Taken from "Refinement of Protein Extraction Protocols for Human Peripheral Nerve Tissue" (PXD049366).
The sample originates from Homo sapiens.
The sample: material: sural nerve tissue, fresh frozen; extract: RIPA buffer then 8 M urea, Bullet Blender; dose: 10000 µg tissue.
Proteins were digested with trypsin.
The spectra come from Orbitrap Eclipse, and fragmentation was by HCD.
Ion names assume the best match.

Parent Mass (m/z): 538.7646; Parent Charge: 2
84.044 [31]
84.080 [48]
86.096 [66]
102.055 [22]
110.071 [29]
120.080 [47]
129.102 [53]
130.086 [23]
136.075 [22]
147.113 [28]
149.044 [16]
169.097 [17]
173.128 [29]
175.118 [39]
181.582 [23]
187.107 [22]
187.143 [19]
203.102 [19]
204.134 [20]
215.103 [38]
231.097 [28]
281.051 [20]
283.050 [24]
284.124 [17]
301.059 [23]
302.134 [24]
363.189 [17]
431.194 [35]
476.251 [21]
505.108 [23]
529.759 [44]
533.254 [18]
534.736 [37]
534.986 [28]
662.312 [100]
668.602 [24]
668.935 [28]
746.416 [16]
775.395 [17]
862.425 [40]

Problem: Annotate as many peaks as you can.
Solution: 84.04 imm(E-H2O); 86.10 imm(L/I); 102.06 imm(E); 175.12 y1; 187.11 a2; 215.10 b2; 284.12 b3-H2O; 302.13 b3; 476.25 y4; 529.76 prec-H2O(2+); 662.31 y6; 775.40 y7; 862.43 y8

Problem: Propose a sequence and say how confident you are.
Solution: {"VN[+0.9840]SLGETAER": "98%"}

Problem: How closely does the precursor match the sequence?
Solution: m/z (calc) = 538.7646; error = +0.1 ppm.